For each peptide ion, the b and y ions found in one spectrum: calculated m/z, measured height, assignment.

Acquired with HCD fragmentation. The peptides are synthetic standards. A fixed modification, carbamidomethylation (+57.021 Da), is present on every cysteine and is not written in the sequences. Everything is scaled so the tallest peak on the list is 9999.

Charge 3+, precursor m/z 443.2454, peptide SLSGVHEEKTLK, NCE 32
147.113 = 2099 = y1
201.123 = 2199 = b2
260.197 = 900 = y2
361.245 = 800 = y3
442.745 = 5097 = y7++
489.340 = 500 = y4
492.280 = 700 = y8++
520.790 = 1200 = y9++
564.306 = 9999 = y10++
618.382 = 800 = y5
620.848 = 500 = y11++
747.425 = 2300 = y6
884.484 = 1999 = y7

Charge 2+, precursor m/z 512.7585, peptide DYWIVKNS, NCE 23
106.050 = 566 = y1
220.093 = 1510 = y2
279.098 = 4340 = b2
348.188 = 3962 = y3
373.713 = 6225 = y6++
447.256 = 7548 = y4
465.177 = 7358 = b3
560.340 = 9809 = y5
578.261 = 3396 = b4
677.329 = 1698 = b5
746.420 = 9999 = y6
919.467 = 944 = b7

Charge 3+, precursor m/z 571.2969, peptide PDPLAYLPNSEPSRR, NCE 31
175.119 = 600 = y1
213.087 = 2700 = b2
258.156 = 200 = y4++
310.140 = 400 = b3
423.224 = 300 = b4
471.741 = 1800 = y8++
494.261 = 200 = b5
515.305 = 600 = y4
528.283 = 1200 = y9++
609.815 = 3601 = y10++
645.333 = 9599 = y11++
701.875 = 3701 = y12++
750.402 = 9999 = y13++
807.915 = 1200 = y14++
942.475 = 500 = y8

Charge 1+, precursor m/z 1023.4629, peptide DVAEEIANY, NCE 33
182.081 = 300 = y1
215.103 = 6498 = b2
286.140 = 8197 = b3
296.124 = 1600 = y2
367.161 = 500 = y3
415.182 = 9301 = b4
544.225 = 9999 = b5
657.309 = 1800 = b6
728.346 = 400 = b7